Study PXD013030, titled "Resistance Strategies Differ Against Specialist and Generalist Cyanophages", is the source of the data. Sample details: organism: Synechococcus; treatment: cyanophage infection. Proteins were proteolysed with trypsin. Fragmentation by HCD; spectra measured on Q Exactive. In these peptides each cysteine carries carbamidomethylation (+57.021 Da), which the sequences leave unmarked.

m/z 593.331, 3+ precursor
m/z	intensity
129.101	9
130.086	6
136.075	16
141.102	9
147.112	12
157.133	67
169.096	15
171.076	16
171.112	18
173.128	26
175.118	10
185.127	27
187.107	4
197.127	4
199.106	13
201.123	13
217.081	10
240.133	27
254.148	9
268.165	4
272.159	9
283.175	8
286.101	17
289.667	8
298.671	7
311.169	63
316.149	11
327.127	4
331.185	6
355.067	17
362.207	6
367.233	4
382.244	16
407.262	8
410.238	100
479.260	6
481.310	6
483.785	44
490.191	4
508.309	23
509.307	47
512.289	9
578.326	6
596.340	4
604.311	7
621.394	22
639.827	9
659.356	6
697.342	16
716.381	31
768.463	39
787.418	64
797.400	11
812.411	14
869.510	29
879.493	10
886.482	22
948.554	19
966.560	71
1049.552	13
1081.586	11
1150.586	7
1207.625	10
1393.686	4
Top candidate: PAAAVVSTDPTFITFLK - almost certain, 99%
PTMs: none; Calculated mass: 1776.9662 Da; Explained intensity: 57%; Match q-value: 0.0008
Explained peaks: y1-H2O (129.101) | y1-NH3 (130.086) | a2 (141.102) | y1 (147.112) | b2 (169.096) | internal-AV (171.112) | internal-VS (187.107) | internal-PT (199.106) | internal-TD (217.081) | b3 (240.133) | a4 (283.175) | b4 (311.169) | internal-TFI (362.207) | a5 (382.244) | y3 (407.262) | b5 (410.238) | a6 (481.310) | y8 2+ (483.785) | y4 (508.309) | b6 (509.307) | b7-H2O (578.326) | b7 (596.340) | y5 (621.394) | y6 (768.463) | b9 (812.411) | y7 (869.510) | y8-H2O (948.554) | y8 (966.560) | y9 (1081.586)